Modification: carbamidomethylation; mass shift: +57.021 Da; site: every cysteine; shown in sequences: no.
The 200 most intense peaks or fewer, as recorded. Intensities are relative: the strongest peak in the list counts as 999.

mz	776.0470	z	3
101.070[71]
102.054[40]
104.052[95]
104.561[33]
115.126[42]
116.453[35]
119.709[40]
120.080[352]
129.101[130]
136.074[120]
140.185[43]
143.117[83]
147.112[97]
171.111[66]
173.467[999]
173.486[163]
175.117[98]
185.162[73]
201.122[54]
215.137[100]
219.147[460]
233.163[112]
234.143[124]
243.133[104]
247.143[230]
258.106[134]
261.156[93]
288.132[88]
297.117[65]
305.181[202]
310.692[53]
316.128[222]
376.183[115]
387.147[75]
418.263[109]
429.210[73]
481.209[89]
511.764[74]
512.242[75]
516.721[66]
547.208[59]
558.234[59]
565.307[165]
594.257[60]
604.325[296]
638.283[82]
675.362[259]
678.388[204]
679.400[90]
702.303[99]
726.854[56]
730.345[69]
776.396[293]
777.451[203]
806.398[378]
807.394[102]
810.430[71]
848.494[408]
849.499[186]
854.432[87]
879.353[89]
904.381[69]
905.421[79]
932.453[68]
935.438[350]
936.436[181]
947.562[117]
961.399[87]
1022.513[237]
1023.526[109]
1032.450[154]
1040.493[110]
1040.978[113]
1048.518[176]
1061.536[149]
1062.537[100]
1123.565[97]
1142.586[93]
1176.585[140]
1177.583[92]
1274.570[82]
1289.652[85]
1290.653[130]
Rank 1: VFPDKETMMAGALEMAGEIASK
Confidence in the match: fairly high
PTMs: none; Mass error: +5.9 ppm; Share of listed intensity explained: 36%; Cleavages seen: 11 of 21; Neutral mass: 2325.119 Da
Fragment assignments: immonium E at 102.054, immonium M at 104.052, immonium F at 120.080, y(1)-H2O at 129.101, y(1) at 147.112, y(4)-NH3++ at 201.122, a(2) at 219.147, y(2) at 234.143, b(2) at 247.143, internal AGE at 258.106, y(3) at 305.181, y(4) at 418.263, y(6) at 604.325, y(7) at 675.362, internal PDKETM at 702.303, y(8) at 806.398, y(9) at 935.438, y(9) isotope at 936.436, y(20)++ at 1040.493, y(10) at 1048.518, y(12) at 1176.585, y(12) isotope at 1177.583
Another precursor seems to contribute: QGQYSPM(ox)AIEEQVAVIYAGVR (3+), giving y(1) at 175.117, y(5) at 565.307, y(6) at 678.388, y(7) at 777.451, y(8) at 848.494, y(9) at 947.562

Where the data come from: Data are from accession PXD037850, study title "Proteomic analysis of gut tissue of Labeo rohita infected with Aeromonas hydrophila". Species: Labeo rohita. Conditions of this sample: material: intestine tissue; treatment: vehicle (PBS injection); time: 48 hours post infection. Digestion of the proteins employed trypsin. MS instrument: Orbitrap Fusion | fragmentation: HCD.